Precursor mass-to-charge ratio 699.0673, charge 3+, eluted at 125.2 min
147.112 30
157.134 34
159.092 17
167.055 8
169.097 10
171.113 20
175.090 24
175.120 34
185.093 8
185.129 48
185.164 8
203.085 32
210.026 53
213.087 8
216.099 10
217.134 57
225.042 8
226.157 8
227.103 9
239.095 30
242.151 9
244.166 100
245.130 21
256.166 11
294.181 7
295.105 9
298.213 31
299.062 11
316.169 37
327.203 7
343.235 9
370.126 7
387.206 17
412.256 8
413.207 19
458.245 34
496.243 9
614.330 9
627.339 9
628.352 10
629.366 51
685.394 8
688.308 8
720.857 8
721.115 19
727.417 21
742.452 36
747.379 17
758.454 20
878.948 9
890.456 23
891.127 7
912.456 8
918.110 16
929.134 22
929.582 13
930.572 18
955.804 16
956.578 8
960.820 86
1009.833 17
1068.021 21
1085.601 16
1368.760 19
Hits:
#1 AMLAAIGVPSVETLISQAVPK (99%)
Molecular formula: C94H163N23O28S
Identified fragments: y2 at 244.166 | y6 at 629.366 | b3 at 316.169 | y7 at 742.452 | b5 at 458.245 | b2 at 203.085 | y1 at 147.112 | a2 at 175.090 | b8 at 727.417 | y13 at 1368.760 | int(PSVE) at 413.207 | b4 at 387.206 | int(LAA) at 256.166 | b7 at 628.352 | int(AIG) at 242.151 | y3 at 343.235 | int(PSVETL) at 627.339 | y9 at 956.578 | y2-18 at 226.157

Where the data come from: Proteins were proteolysed with trypsin. What were the spectra measured on? Q Exactive.